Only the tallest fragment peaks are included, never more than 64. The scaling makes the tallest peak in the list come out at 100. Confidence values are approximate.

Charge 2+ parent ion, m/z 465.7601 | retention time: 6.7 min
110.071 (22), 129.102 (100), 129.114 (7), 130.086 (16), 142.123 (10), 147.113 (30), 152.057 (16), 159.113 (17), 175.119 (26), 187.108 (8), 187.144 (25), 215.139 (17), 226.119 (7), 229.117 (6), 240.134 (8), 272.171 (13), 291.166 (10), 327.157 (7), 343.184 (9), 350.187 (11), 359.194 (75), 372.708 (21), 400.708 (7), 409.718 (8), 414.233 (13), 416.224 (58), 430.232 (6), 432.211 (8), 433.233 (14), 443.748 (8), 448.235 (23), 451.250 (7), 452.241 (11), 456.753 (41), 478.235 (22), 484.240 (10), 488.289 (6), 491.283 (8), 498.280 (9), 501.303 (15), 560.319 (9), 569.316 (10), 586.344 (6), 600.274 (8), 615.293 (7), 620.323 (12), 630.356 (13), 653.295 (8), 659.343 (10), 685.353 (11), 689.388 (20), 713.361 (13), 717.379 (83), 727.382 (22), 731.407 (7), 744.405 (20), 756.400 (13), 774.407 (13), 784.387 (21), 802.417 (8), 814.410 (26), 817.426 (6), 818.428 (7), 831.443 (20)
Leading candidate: VSGTASRPR
How sure: 99%
Monoisotopic mass: 929.5043 Da
Error: +1.5 ppm
Share of listed intensity explained: 30%
Bonds covered: 5 of 8
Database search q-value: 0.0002
Protein match: Large ribosomal subunit protein uL18 (rplR, B2UQM6)
Position in protein: 21-29
Measured neutral mass: 929.506 Da
Stretches of unproven order: G3-T4, A5-R7
Explained peaks: 175.119 is y1, 272.171 is y2, 586.344 is y5, 744.405 is y7, 372.708 is y7 2+, 831.443 is y8, 416.224 is y8 2+, 187.108 is b2, 659.343 is b7, 756.400 is b8, 498.280 is y4-NH3, 569.316 is y5-NH3, 727.382 is y7-NH3, 814.410 is y8-NH3, 226.119 is b3-H2O, 159.113 is a2, 456.753 is parent-H2O 2+, 129.114 is immonium R

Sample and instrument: Organism of origin: Akkermansia muciniphila ATCC BAA-835. Sample details: strain: MucT (ATCC BAA-835); material: cells; medium: basal medium; treatment: vehicle control; time: 12 h. Proteolytic enzyme: trypsin. Measured on Orbitrap Exploris 480 (HCD).